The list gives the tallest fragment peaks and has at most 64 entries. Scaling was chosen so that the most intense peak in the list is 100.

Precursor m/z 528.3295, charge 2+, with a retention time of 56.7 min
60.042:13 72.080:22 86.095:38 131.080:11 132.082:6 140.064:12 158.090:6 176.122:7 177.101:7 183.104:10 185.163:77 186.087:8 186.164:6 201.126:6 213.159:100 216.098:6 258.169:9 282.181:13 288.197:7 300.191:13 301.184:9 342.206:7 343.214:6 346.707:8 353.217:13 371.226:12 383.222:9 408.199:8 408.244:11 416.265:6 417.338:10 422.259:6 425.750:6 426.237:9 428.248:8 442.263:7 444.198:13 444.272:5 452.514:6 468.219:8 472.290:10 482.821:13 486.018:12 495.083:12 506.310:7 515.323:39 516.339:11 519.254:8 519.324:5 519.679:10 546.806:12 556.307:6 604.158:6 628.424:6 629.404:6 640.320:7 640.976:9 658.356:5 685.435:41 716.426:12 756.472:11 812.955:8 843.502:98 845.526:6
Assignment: LVSAGIVQIR
Assignment confidence: near certain, 99%
Modified residues: none
Elemental formula: C47H86N14O13
Monoisotopic mass: 1054.6499 Da
Matched intensity: 58%
Bonds covered: 6 of 9
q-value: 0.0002
Source protein: Heat shock protein STI (L484_019004, W9R4M6)
Observed mass: 1054.644 Da
Residues whose order the peaks leave open: L1-V2, Q8-R10
Interpreted peaks:
72.080	imm V
86.095	imm L/I
158.090	y_1-NH3
185.163	a_2
213.159	b_2
216.098	int. SAG
282.181	b_3-H2O
300.191	b_3
353.217	b_4-H2O
371.226	b_4
416.265	y_3
422.259	y_8++
428.248	b_5
515.323	y_4
519.324	precursor-H2O++
628.424	y_5
685.435	y_6
756.472	y_7
843.502	y_8

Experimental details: Sampled organism(s): Morus alba. The sample: material: suspension culture cells; extract: total protein, phenol extraction, tryptic digest. Proteolysis was carried out with trypsin. Acquisition: CID on 6550 iFunnel Q-TOF LC/MS.